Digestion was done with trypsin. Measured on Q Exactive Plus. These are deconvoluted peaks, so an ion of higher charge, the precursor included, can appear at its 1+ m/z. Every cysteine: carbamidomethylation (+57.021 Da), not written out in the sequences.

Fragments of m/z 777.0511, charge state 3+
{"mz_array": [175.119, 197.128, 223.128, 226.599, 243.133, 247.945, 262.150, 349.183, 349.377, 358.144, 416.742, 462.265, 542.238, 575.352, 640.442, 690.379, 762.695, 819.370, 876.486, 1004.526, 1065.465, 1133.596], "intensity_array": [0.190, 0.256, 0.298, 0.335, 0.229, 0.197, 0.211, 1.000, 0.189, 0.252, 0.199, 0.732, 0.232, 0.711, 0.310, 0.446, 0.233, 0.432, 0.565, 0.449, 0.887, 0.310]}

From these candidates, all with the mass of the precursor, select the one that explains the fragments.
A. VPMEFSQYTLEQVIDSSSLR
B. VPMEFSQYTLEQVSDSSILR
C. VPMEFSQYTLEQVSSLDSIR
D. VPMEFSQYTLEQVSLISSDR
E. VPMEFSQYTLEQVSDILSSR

Selected: E, VPMEFSQYTLEQVSDILSSR. Count of matched b and y ions: 7 for A, 8 for B, 7 for C, 7 for D and 11 for E.

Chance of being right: 99%
Peak annotations:
175.119 → y1
262.150 → y2
349.183 → y3
462.265 → y4
575.352 → y5
690.379 → y6
876.486 → y8
1004.526 → y9
1133.596 → y10
197.128 → b2
819.370 → b7
223.128 → y4-NH3++
1065.465 → b9-H2O
243.133 → internal-LE
358.144 → internal-PME